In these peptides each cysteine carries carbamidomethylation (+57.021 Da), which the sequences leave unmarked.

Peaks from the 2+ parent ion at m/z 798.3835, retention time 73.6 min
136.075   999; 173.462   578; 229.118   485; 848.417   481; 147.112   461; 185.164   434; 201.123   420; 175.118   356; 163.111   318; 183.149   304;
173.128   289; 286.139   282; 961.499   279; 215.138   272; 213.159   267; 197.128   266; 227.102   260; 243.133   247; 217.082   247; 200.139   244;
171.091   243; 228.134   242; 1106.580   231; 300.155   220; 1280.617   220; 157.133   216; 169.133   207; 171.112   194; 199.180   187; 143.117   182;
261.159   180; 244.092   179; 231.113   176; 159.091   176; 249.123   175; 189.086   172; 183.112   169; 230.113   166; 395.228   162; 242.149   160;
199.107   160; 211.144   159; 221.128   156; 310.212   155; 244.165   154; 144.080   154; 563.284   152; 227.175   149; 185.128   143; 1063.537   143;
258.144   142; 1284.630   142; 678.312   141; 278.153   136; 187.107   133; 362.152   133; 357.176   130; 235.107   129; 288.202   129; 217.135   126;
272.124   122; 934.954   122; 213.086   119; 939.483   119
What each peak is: [(147.11, "y1"), (278.15, "y2"), (563.28, "y5"), (678.31, "y6"), (848.42, "y8"), (961.50, "y9"), (1280.62, "y12")]
Rank 1: SDIGDFLGIDGEVMK
How sure: high
Share of listed intensity explained: 13%
Bonds covered: 7 of 14
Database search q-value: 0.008
Neutral mass: 1594.752 Da
Residues the ladder does not order: S1-I3, G4-F6, G8-I9, G11-V13

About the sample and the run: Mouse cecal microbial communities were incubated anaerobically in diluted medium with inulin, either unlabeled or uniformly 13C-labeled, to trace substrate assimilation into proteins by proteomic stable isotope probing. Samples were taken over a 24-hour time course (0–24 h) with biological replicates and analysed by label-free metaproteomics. Enzymatic digestion was performed using trypsin. MS2 spectra: HCD, acquired on Orbitrap Fusion.